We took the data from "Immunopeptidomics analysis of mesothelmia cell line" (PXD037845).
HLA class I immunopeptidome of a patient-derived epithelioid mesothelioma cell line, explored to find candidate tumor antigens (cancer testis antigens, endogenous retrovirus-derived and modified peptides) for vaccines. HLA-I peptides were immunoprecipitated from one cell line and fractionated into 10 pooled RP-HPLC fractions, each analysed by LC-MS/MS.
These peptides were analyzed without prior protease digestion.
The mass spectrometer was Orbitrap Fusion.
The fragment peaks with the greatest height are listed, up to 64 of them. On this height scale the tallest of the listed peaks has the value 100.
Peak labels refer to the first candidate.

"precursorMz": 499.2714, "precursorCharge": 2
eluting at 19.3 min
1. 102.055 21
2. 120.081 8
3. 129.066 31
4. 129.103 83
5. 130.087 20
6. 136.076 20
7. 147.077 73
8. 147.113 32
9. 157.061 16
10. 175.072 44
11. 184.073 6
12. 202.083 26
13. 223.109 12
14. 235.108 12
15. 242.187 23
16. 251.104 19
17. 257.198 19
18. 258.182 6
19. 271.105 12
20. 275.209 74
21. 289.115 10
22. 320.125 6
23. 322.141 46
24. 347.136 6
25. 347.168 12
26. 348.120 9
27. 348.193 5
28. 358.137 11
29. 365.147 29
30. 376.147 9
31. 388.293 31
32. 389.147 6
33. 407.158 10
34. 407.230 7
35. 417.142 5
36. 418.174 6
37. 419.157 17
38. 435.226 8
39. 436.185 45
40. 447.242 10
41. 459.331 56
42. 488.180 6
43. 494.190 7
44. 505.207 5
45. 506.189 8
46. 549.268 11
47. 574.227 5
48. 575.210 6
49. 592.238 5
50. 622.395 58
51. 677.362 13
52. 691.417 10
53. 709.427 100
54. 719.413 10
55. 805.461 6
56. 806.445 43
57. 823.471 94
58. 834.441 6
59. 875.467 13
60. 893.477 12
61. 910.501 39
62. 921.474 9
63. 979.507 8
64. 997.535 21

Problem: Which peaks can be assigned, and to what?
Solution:
y1	147.11
y2	275.21
y3	388.29
y4	459.33
y5	622.40
y6	709.43
y7	823.47
y8	910.50
b2	175.07
b3	289.12
b4	376.15
y1-H2O	129.10
y1-NH3	130.09
y2-H2O	257.20
y2-NH3	258.18
y6-H2O	691.42
y7-H2O	805.46
y7-NH3	806.45
y8-NH3	893.48
y8-NH3++	447.24
b2-H2O	157.06
b3-H2O	271.11
b4-H2O	358.14
b6-H2O	592.24
a2	147.08
precursor	997.54
int SN-H2O	184.07
int SN	202.08
int SY-CO	223.11
int YA	235.11
int IK	242.19
int SY	251.10
int SYA	322.14
int NSY-H2O	347.14
int YAI	348.19
int NSY	365.15
int SYAI	435.23
int NSYA	436.19
Imm-Y	136.08

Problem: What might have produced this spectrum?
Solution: SSNSYAIKK, high

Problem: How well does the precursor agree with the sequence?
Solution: Expected m/z 499.2693; deviation +4.2 ppm.

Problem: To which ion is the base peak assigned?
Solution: The signal at m/z 709.427 corresponds to y6, namely the last 6 residues (SYAIKK), charge 1+.